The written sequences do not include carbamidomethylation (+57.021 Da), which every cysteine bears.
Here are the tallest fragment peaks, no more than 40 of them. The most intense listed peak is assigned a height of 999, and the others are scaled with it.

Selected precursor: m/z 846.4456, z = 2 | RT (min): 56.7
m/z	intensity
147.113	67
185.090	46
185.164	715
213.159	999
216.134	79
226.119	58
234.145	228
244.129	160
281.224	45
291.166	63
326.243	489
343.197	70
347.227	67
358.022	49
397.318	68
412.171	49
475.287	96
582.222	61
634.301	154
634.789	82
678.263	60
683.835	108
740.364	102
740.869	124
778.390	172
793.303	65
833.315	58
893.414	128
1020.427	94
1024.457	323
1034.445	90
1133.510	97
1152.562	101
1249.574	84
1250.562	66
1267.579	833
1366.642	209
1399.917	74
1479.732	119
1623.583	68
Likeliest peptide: LVLVDKMDSTDQISK, probability 99%
Mods: none
Formula: C72H126N18O26S
Intensity explained: 83%
Backbone bonds with an ion: 11 of 14
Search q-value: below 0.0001
Measured neutral mass: 1690.877 Da
Stretches of unproven order: L1-V2, S9-D11
Fragment ions:
mz,ion
213.159,b2
1267.579,y11
185.164,a2
326.243,b3
1024.457,y9
234.145,y2
1366.642,y12
778.390,y7
244.129,int DK
634.301,y11++
893.414,y8
740.869,y13++ 13C
1479.732,y13
683.835,y12++
740.364,y13++
1152.562,y10
475.287,y4
1249.574,y11-H2O
216.134,y2-H2O
343.197,int VDK
147.113,y1
347.227,y3
1250.562,y11-NH3

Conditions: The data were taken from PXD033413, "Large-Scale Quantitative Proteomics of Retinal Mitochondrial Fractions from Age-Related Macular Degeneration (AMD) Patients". Taxonomy: Homo sapiens. Sample conditions: material: retinal pigment epithelium, organelle-enriched fraction; clinical group: early AMD (Minnesota Grading System stage 2). The peptides result from digestion with trypsin. These spectra were measured on Orbitrap Fusion Lumos.